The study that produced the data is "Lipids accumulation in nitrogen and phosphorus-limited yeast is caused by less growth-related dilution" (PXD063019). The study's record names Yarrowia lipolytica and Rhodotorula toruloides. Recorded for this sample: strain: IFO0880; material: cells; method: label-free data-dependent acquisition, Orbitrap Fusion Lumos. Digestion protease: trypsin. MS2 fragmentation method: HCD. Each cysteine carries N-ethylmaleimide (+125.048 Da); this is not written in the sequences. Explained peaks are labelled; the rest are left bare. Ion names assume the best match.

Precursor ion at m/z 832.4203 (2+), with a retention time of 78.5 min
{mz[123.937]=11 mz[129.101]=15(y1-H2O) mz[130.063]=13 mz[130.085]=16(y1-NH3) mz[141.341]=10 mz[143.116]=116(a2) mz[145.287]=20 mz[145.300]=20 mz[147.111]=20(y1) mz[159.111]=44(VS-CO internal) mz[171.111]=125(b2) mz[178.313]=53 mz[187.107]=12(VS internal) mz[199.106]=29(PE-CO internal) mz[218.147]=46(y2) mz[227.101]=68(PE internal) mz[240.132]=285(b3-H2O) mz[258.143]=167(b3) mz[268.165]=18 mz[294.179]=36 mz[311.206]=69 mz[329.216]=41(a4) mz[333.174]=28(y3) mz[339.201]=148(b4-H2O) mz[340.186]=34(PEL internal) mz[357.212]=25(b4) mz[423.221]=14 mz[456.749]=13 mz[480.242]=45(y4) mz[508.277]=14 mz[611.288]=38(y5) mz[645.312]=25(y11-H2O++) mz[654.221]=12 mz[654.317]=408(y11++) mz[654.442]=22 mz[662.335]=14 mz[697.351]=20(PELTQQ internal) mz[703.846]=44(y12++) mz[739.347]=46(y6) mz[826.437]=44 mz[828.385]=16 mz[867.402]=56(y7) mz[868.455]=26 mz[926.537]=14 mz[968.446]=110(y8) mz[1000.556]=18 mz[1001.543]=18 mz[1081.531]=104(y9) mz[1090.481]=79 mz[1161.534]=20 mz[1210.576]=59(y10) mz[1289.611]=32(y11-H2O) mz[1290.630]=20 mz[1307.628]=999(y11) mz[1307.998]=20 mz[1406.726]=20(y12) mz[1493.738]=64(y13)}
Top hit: AVSVPELTQQMFDAK (0.99)
Mods: none | Molecular formula: C73H118N18O24S | Calculated mass: 1662.8287 Da | Precursor error: -1.6 ppm | Backbone bonds with an ion: 13 of 14 | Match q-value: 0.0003 | Measured neutral mass: 1662.826 Da | Order taken from the database: A1-V2